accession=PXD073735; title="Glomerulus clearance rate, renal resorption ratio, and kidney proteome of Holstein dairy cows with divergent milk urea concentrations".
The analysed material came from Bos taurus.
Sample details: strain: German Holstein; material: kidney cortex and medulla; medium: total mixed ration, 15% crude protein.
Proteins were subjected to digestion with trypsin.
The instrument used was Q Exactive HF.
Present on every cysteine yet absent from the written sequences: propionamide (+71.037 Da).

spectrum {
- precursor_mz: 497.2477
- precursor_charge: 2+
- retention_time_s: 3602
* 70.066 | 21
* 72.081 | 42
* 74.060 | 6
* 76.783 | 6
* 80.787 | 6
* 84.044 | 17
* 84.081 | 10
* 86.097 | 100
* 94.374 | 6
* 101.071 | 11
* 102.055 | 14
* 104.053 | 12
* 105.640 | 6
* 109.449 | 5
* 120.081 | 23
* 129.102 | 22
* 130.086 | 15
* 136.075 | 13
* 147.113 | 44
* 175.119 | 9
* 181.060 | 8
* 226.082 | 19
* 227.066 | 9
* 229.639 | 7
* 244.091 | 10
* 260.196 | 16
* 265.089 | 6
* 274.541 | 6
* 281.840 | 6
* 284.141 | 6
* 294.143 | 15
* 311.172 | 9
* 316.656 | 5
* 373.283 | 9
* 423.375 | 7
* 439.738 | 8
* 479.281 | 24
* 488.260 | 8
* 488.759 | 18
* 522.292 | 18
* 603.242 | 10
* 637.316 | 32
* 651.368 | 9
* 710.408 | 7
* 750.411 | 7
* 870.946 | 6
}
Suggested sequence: ENIDDFLK
Estimated probability: 99%
Close rivals: none in contention
Monoisotopic mass: 992.4815 Da
Bonds covered: 5 of 7
Species: Bos taurus
Order not fixed by the main ion series: E1-N2, D5-F6
Matched peaks:
m/z 84.044: immonium E-H2O
m/z 84.081: immonium K-NH3
m/z 86.097: immonium L/I
m/z 102.055: a1
m/z 120.081: immonium F
m/z 129.102: y1-H2O
m/z 130.086: y1-NH3
m/z 147.113: y1
m/z 226.082: b2-H2O
m/z 227.066: b2-NH3
m/z 244.091: b2
m/z 260.196: y2
m/z 522.292: y4
m/z 637.316: y5
m/z 750.411: y6